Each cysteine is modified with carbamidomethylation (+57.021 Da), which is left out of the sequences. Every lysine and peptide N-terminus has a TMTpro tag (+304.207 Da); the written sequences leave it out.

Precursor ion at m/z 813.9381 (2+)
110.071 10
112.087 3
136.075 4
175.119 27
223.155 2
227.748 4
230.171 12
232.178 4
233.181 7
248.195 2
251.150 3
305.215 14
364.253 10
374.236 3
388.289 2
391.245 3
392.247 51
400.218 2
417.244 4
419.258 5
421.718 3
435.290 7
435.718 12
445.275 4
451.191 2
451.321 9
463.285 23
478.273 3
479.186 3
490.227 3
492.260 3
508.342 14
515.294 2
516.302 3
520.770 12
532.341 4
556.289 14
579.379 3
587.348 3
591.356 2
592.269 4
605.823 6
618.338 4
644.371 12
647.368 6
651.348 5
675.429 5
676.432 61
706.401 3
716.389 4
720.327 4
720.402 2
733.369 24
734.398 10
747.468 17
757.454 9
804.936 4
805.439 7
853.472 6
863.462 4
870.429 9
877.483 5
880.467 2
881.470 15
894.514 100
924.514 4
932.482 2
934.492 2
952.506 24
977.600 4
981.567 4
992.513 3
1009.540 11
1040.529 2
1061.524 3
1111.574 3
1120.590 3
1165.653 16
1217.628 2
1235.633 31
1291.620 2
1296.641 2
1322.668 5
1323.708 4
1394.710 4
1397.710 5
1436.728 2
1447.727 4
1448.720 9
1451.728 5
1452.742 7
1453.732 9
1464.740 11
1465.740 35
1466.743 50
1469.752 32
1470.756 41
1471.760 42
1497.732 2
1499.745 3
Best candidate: SPEDHIGAVLER
Posterior probability: 0.90
Other possibilities: n/a
Modifications: only the fixed ones
Chemical formula: C64[13C]7H116N18[15N]2O23
Share of listed intensity explained: 40%
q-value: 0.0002
From protein: Nucleolar GTP-binding protein 2 (GNL2, Q13823)
Protein positions: 389-400
Organism: Homo sapiens
Neutral mass: 1625.862 Da
Order taken from the database: P2-E3
Fragment assignments:
175.119  y1
417.244  y3
587.348  y5
644.371  y6
757.454  y7
894.514  y8
1009.540  y9
1235.633  y11
392.247  b1
618.338  b3
733.369  b4
870.429  b5
492.260  b6++
1040.529  b7
520.770  b7++
1111.574  b8
556.289  b8++
605.823  b9++
1323.708  b10
1452.742  b11
400.218  y3-NH3
877.483  y8-NH3
992.513  y9-NH3
1217.628  y11-H2O
364.253  a1
804.936  prec-H2O++
805.439  prec-NH3++
479.186  int PEDH
592.269  int PEDHI
110.071  imm H
112.087  imm R-NH3
305.215  whole tag
Likely co-fragmented peptide: SAPSSFAPAGK (2+), giving y1 451.321, b2 463.285, y2 508.342, y3 579.379, b4 647.368, y4 676.432, b5 734.398, y5 747.468, b6 881.470, b7 952.506, y7 981.567, b9 1120.590, y9 1165.653

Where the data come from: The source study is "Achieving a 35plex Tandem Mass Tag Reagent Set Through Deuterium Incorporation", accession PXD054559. Species: Homo sapiens. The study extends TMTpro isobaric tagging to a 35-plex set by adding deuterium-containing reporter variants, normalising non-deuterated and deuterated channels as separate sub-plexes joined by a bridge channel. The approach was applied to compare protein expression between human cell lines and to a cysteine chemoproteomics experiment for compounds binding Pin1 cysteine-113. Digestion was done with trypsin. Fragmentation method: HCD.